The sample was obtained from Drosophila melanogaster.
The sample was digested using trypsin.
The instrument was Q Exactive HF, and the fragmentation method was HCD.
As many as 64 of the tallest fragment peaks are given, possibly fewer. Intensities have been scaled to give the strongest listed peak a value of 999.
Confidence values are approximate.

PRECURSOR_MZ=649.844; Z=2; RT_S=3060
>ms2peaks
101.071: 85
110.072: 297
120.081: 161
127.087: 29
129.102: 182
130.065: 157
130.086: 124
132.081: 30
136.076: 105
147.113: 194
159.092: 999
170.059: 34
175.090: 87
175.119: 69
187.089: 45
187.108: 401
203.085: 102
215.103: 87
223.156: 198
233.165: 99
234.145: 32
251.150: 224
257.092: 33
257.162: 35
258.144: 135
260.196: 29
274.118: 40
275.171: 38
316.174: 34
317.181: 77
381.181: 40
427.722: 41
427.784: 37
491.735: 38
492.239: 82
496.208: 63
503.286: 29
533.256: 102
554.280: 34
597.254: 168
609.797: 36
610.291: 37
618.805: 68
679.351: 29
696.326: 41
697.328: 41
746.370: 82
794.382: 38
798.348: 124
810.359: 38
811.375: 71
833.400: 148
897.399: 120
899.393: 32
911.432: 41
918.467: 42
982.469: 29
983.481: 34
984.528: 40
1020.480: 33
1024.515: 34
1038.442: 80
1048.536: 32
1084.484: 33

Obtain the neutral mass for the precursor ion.
1297.673 Da, where the mass equals 2 times (m/z − 1.00728).

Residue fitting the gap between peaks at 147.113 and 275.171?
It works out to 128.058, which fits glutamine (Q) (residue mass 128.059).

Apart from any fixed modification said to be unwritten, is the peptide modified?
Yes, the peptide carries oxidation on M3.

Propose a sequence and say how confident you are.
HLM(+15.99)GVEDLLQK
How sure: 99%

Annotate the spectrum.
imm Q: 101.071
imm H: 110.072
y1-H2O: 129.102
y1-NH3: 130.086
y1: 147.113
a2: 223.156
b2: 251.150
y2-H2O: 257.162
y2-NH3: 258.144
y2: 275.171
b5: 554.280
b7: 798.348
b8: 911.432
b9: 1024.515
y9: 1048.536
Apparently also in the isolation window: DVWSNVTDM(+15.99)SK (2+, m/z 649.29): b2 215.103, y2 234.145, y3 381.181, y4 496.208, y5 597.254, y6 696.326, y8 897.399